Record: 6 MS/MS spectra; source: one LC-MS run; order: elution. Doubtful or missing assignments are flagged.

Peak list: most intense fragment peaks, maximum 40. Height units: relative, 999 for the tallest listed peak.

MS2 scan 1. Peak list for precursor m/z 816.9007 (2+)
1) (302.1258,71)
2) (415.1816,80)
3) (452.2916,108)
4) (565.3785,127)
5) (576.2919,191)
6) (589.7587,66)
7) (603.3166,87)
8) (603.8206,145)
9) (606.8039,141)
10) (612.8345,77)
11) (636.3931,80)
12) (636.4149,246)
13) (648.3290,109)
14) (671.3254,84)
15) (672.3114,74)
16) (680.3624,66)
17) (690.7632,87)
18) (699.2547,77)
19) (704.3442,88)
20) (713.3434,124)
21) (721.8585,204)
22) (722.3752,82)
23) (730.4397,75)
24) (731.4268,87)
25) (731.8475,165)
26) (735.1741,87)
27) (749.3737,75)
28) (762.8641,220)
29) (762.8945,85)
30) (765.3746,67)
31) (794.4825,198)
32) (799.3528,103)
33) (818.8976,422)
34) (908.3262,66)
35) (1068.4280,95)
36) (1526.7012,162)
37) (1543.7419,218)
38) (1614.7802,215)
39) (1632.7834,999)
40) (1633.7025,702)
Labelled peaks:
m/z 452.2916: b4+
m/z 565.3785: b5+
m/z 606.8039: b12++
m/z 636.4149: b6+
m/z 648.3290: b13-H2O++
m/z 713.3434: b14-NH3++
m/z 721.8585: b14++
m/z 794.4825: b8+
m/z 1068.4280: y11+
m/z 1526.7012: b15-NH3+
m/z 1543.7419: b15+
m/z 1632.7834: parent+
Possible identities:
1) RVPVIAGTGSNC[+57.0215]TETA 90%
Mods: carbamidomethylation on C12 | Theoretical neutral mass: 1631.7937 Da | Explained intensity: 42% | Cleavage: one end was not made by the enzyme

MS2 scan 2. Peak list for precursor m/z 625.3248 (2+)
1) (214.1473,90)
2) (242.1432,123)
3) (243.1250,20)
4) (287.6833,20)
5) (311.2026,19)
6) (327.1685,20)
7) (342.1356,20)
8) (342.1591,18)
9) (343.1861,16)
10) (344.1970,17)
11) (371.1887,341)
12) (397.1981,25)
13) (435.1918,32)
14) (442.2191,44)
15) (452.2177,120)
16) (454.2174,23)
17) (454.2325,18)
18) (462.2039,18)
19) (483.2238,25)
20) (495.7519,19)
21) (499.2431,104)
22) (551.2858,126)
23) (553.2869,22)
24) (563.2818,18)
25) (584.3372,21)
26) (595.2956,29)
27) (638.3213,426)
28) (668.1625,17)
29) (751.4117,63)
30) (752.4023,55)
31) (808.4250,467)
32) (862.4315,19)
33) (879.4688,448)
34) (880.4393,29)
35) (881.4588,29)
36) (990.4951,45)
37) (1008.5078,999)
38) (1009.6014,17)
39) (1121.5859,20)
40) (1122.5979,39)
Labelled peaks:
m/z 242.1432: b2+
m/z 371.1887: b3+
m/z 435.1918: y3-NH3+
m/z 442.2191: b4+
m/z 452.2177: y3+
m/z 495.7519: y9-H2O++
m/z 499.2431: b5+
m/z 551.2858: y4+
m/z 638.3213: y5+
m/z 751.4117: y6+
m/z 808.4250: y7+
m/z 862.4315: y8-NH3+
m/z 879.4688: y8+
m/z 990.4951: y9-H2O+
m/z 1008.5078: y9+
m/z 1121.5859: y10+
Possible identities:
1) [+57.0215]-AIEAGISVYNR 85%
Mods: carbamidomethylation on the N-terminus | Theoretical neutral mass: 1248.6463 Da | Explained intensity: 84%

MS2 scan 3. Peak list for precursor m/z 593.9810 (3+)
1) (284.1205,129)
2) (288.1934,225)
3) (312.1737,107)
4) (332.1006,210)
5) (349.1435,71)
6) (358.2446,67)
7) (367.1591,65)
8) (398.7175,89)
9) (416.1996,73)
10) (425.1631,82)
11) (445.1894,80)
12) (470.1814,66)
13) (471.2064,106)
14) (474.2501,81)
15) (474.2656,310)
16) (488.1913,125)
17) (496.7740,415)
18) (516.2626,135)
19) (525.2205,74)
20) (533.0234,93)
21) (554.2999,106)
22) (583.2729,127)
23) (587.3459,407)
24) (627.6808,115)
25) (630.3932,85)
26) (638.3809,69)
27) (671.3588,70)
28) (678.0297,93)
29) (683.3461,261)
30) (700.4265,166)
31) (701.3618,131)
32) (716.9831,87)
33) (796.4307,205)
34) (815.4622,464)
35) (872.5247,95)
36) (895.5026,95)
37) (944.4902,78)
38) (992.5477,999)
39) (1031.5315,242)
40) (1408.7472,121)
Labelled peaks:
m/z 312.1737: y2+
m/z 398.7175: y6++
m/z 496.7740: y8++
m/z 554.2999: y4+
m/z 683.3461: y5+
m/z 796.4307: y6+
m/z 895.5026: y7+
m/z 992.5477: y8+
Possible identities:
1) FVNADLGAPVIEELHR 90%
Mods: none | Theoretical neutral mass: 1778.9315 Da | Explained intensity: 34% | Cleavage: one end was not made by the enzyme

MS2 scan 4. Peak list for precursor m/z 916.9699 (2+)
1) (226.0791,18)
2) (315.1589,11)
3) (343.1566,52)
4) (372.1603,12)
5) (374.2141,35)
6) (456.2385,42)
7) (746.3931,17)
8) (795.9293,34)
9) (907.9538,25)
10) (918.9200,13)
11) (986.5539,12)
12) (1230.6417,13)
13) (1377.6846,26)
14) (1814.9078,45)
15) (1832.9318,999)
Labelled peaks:
m/z 226.0791: b2-H2O+
m/z 315.1589: a3+
m/z 343.1566: b3+
m/z 374.2141: y3+
m/z 456.2385: b4+
m/z 907.9538: parent-H2O++
m/z 986.5539: y8+
m/z 1230.6417: y10+
m/z 1377.6846: y11+
Possible identities:
1) NEVIFDELEEIKAQR 90%
Mods: none | Theoretical neutral mass: 1831.9316 Da | Explained intensity: 17% | Cleavage: one end was not made by the enzyme

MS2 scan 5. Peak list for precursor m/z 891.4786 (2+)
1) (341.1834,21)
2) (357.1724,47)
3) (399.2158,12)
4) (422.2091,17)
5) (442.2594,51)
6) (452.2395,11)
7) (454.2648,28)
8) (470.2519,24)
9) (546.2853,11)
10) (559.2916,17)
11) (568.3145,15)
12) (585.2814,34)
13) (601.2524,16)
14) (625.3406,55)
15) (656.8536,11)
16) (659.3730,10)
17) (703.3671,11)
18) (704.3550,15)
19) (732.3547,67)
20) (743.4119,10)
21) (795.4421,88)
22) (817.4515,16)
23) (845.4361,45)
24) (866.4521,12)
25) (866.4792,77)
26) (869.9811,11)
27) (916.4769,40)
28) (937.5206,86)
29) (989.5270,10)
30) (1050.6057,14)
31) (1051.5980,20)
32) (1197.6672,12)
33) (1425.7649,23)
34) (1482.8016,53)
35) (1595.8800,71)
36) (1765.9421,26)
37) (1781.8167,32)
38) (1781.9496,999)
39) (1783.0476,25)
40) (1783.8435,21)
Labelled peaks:
m/z 357.1724: b4+
m/z 422.2091: internal GNIH
m/z 452.2395: b5-H2O+
m/z 470.2519: b5+
m/z 568.3145: y5+
m/z 585.2814: b6+
m/z 625.3406: y6+
m/z 656.8536: y13++
m/z 704.3550: a7+
m/z 732.3547: b7+
m/z 795.4421: y8+
m/z 845.4361: b8+
m/z 866.4792: y9+
m/z 916.4769: b9+
m/z 937.5206: y10+
m/z 1050.6057: y11+
m/z 1197.6672: y12+
m/z 1425.7649: y14+
m/z 1482.8016: y15+
m/z 1595.8800: y16+
m/z 1781.9496: parent+
Possible identities:
1) ADLGIDFLAAGIGNIHGK 99%
Mods: none | Theoretical neutral mass: 1780.9472 Da | Explained intensity: 83% | Cleavage: one end was not made by the enzyme

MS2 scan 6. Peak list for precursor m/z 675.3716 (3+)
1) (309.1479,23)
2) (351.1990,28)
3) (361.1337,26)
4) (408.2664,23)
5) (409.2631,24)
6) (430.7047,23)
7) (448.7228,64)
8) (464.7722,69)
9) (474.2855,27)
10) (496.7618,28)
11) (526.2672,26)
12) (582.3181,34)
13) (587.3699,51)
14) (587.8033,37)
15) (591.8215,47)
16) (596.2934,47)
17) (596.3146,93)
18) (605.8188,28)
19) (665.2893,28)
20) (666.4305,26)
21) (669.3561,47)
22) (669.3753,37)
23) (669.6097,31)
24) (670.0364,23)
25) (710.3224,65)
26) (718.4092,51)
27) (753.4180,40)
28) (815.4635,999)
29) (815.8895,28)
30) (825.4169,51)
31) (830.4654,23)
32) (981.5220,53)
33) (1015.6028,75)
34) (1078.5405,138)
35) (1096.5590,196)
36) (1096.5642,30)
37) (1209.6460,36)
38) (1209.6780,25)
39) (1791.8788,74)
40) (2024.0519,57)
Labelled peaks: no assignments
Possible identities: none found

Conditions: Cleaved with trypsin.